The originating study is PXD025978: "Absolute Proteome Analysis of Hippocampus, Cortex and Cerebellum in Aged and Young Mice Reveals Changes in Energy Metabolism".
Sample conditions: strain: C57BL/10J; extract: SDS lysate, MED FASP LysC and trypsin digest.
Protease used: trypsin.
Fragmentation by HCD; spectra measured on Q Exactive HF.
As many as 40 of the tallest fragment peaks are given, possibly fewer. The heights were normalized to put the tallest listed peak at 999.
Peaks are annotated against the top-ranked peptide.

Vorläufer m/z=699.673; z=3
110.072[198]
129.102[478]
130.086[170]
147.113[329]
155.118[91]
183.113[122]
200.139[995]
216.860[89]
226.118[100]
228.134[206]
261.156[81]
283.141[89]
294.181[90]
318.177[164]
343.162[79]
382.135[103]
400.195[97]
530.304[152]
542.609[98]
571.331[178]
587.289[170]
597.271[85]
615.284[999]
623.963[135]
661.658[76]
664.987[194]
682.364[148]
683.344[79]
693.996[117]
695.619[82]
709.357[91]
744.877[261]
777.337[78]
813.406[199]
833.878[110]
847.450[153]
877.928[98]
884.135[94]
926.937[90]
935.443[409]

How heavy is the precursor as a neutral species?
Result 2095.997 Da; calc: (m/z − 1.00728) × 3.

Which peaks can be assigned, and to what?
200.139 is a2, 129.102 is y1-H2O, 935.443 is y16++, 147.113 is y1, 744.877 is y13++, 228.134 is b2, 813.406 is y14++, 110.072 is imm. H, 130.086 is y1-NH3, 318.177 is y3, 530.304 is y9++, 623.963 is y16+++, 693.996 is precursor-NH3+++, 833.878 is b14++, 382.135 is int(DEH), 877.928 is y15++, 709.357 is y12++, 926.937 is y16-NH3++, 261.156 is y2, 343.162 is b3, 777.337 is b13++, 661.658 is y17+++

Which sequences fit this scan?
- NIDEHANEDVERMLLGNK [almost certain]